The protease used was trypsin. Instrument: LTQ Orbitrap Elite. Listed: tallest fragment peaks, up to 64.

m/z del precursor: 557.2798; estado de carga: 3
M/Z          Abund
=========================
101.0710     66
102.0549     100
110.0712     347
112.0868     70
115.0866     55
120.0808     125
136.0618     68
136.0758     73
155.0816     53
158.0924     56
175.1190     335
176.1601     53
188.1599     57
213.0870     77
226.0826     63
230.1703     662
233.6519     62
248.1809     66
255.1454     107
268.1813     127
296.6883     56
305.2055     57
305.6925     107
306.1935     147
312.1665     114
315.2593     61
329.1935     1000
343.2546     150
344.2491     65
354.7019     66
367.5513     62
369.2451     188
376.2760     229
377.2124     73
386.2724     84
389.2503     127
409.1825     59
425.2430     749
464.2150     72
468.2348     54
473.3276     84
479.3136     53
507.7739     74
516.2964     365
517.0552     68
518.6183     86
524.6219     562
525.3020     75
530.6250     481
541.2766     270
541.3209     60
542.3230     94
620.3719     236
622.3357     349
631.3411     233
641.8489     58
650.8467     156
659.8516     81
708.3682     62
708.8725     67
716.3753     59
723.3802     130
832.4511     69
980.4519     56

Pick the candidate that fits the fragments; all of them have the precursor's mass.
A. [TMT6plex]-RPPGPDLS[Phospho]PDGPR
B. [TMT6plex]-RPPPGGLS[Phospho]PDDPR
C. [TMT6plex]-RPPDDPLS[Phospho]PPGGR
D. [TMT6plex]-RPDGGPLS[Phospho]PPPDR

[TMT6plex]-RPPGPDLS[Phospho]PDGPR, choice A.

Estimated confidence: firm
Marked peaks:
| m/z | ion |
|---|---|
| 175.1190 | y1 |
| 329.1935 | y3 |
| 541.2766 | y5 |
| 386.2724 | b1 |
| 425.2430 | b6++ |
| 158.0924 | y1-NH3 |
| 255.1454 | y2-NH3 |
| 312.1665 | y3-NH3 |
| 723.3802 | y7-H3PO4 |
| 468.2348 | y9-H3PO4++ |
| 233.6519 | b2-NH3++ |
| 620.3719 | b4-NH3 |
| 832.4511 | b6-NH3 |
| 516.2964 | b8-H3PO4++ |
| 622.3357 | b10-H3PO4++ |
| 650.8467 | b11-H3PO4++ |
| 524.6219 | prec-H3PO4+++ |
| 155.0816 | PG internal |
| 213.0870 | PD internal |
| 464.2150 | PPGPD internal |
| 112.0868 | R-NH3 immonium |
| 230.1703 | tag ion |